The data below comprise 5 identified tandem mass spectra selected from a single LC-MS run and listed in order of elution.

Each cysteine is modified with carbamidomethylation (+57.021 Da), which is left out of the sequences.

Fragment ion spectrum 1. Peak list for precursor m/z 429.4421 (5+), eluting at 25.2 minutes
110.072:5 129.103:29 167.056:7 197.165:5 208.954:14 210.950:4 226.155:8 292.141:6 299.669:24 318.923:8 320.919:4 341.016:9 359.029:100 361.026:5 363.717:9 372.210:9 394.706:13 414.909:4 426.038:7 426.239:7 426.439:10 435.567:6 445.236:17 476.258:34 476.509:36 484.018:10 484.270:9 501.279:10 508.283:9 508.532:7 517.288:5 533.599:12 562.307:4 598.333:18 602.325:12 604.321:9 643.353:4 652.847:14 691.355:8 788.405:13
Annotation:
501.279: y4
598.333: y5
299.669: y5++
445.236: y8++
372.210: y10+++
602.325: y17+++
426.038: p-NH3^5
110.072: H immonium
426.239: p-NH3^5 isotope
426.439: p-NH3^5 2nd isotope
Interpretation: KLPPRPGGPEPKPGHPPQTR
Est. probability: 90%

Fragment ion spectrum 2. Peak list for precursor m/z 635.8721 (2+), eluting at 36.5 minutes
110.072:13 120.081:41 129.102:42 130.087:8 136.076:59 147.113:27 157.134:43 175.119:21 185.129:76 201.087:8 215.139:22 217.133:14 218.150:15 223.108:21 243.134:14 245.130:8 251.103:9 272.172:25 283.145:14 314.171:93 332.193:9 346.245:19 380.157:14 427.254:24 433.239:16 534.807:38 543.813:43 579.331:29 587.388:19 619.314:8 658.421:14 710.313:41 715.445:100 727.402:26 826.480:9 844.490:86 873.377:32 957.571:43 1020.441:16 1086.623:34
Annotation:
147.113: y1
218.150: y2
346.245: y3
587.388: y5
658.421: y6
715.445: y7
844.490: y8
957.571: y9
1086.623: y10
543.813: y10++
579.331: y11++
185.129: b2
314.171: b3
427.254: b4
129.102: y1-H2O
130.087: y1-NH3
826.480: y8-H2O
534.807: y10-H2O++
157.134: a2
201.087: int(AE)
215.139: int(EL-CO)
243.134: int(EL)
Interpretation: LAELEGALQKAK
Est. probability: 99%

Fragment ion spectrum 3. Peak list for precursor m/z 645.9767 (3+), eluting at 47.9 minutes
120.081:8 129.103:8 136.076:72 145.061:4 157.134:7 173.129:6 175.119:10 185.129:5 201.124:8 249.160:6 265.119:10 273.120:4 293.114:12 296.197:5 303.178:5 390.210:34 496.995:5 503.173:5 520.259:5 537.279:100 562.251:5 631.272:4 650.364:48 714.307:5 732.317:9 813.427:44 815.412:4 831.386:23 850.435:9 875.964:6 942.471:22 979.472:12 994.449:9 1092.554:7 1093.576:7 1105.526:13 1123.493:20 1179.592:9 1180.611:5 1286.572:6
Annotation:
175.119: y1
303.178: y2
390.210: y3
537.279: y4
650.364: y5
813.427: y6
942.471: y7
1105.526: y8
145.061: b2
273.120: b3
503.173: b5
631.272: b6
732.317: b7
831.386: b8
994.449: b9
1123.493: b10
562.251: b10++
714.307: b7-H2O
173.129: int(TV-CO)
201.124: int(TV)
265.119: int(YE-CO)
293.114: int(YE)
120.081: F immonium
136.076: Y immonium
Interpretation: SGQDDKTVYEYLFSQR
Est. probability: 99%

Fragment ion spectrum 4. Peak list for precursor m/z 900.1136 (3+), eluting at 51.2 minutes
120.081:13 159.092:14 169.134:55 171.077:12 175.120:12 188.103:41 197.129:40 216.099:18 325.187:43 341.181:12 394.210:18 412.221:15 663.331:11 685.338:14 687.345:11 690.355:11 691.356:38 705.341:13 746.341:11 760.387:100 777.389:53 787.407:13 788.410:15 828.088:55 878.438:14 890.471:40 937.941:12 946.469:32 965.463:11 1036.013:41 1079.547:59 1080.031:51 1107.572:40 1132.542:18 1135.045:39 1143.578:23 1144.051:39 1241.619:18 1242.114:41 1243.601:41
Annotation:
663.331: y6
760.387: y7
946.469: y8
1132.542: y9
687.345: y11++
937.941: y16++
1036.013: y18++
1079.547: y19++
1143.578: y20++
1241.619: y22++
216.099: b2
412.221: b4
1135.045: y20-NH3++
394.210: b4-H2O
188.103: a2
169.134: int(PV-CO)
197.129: int(PV)
325.187: int(PVQ)
341.181: int(PDK)
159.092: W immonium
1242.114: y22++ isotope
Interpretation: NTPVQSPVSLGEDLQWWPDKDGTK selected as M+1
Est. probability: 90%

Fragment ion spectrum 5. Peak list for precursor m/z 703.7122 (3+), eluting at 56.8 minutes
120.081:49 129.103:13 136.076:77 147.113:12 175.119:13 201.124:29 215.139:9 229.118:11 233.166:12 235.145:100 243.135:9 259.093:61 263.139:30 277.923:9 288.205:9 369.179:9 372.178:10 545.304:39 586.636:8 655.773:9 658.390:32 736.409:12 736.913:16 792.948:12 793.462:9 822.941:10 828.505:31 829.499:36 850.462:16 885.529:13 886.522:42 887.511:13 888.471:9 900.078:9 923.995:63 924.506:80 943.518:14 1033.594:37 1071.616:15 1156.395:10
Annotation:
175.119: y1
288.205: y2
545.304: y5
658.390: y6
828.505: y8
943.518: y9
1071.616: y10
736.409: y14++
792.948: y15++
850.462: y16++
923.995: y17++
263.139: b2
235.145: a2
201.124: int(IS)
215.139: int(LE-CO)
229.118: int(DI)
243.135: int(LE)
120.081: F immonium
136.076: Y immonium
736.913: y14++ isotope
Interpretation: YVFDISALEKDGLLGAELR
Est. probability: 99%

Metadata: Source organism: Homo sapiens. enzyme=trypsin. Fragmentation technique: HCD.